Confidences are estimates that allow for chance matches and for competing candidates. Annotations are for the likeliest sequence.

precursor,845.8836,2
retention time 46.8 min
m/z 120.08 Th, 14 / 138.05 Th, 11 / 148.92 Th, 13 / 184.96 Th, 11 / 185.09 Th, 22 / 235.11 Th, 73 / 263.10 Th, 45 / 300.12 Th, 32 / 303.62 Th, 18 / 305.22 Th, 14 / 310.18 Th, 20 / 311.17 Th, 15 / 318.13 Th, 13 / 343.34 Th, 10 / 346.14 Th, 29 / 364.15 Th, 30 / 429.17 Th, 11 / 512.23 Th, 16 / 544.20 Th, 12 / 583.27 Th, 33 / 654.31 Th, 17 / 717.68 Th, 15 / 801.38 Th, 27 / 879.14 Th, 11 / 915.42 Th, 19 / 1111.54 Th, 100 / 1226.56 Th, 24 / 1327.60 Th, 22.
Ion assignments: 120.08: imm(F), 235.11: a(2), 263.10: b(2), 300.12: internal-TTD-18, 310.18: y(2), 311.17: internal-PVN, 318.13: internal-TTD, 346.14: b(3)-18, 364.15: b(3), 512.23: y(4), 583.27: y(5), 654.31: y(6), 801.38: y(7), 915.42: y(8), 1111.54: y(10), 1226.56: y(11), 1327.60: y(12)
Interpretation: DFTTDPVNFAASDYK
Chance of being right: 0.99
Alternative assignments: none found
Modified residues: none
Elemental formula: C76H107N17O27
Error: +0.2 ppm
Matched intensity: 78%
Bonds covered: 10 of 14
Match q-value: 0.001
Protein match: Maltase (gaa, Q55D50)
Residues the ladder does not order: D1-F2, P6-V7, S12-D13, Y14-K15

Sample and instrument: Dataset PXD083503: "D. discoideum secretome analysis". The material is from Dictyostelium discoideum. Conditions of this sample: material: culture supernatant (secretome); treatment: starvation; time: 6 h; medium: phosphate buffer-sorbitol with 100 µM CaCl2. The proteins had been digested by trypsin. Spectrometer: Q Exactive.